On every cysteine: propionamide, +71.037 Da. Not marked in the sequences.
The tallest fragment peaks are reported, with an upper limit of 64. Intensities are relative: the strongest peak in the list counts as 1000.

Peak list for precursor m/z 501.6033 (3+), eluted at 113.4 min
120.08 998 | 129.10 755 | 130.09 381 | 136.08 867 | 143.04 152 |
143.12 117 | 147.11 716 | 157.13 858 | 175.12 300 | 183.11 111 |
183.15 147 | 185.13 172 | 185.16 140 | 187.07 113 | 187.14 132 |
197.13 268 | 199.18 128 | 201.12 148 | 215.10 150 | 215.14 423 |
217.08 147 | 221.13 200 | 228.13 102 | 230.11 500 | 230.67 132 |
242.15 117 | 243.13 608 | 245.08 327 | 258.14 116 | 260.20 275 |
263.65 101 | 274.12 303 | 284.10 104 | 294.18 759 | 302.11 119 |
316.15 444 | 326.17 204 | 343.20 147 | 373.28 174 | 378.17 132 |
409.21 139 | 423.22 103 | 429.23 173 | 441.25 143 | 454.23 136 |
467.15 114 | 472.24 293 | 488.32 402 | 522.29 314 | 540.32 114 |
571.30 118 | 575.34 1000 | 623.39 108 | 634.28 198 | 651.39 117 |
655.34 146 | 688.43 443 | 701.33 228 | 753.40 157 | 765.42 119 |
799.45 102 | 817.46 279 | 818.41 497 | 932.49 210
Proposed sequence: LETQVDELSDLIK
Match probability: 99%
Other contenders: nothing close
Molecular formula: C65H111N15O25 | Explained intensity: 39% | Cleavages seen: 9 of 12
Fragment ions:
  147.11 y1
  260.20 y2
  373.28 y3
  187.14 y3^2
  575.34 y5
  688.43 y6
  817.46 y7
  932.49 y8
  243.13 b2
  472.24 b4
  571.30 b5
  129.10 y1-H2O
  130.09 y1-NH3
  799.45 y7-H2O
  326.17 b3-H2O
  454.23 b4-H2O
  215.14 a2
  316.15 int LSD
  429.23 int LSDL

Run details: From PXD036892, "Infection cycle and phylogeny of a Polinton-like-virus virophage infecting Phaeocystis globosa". Sample conditions: method: Q Exactive HF. Digestion of the proteins employed trypsin. The method of fragmentation was HCD.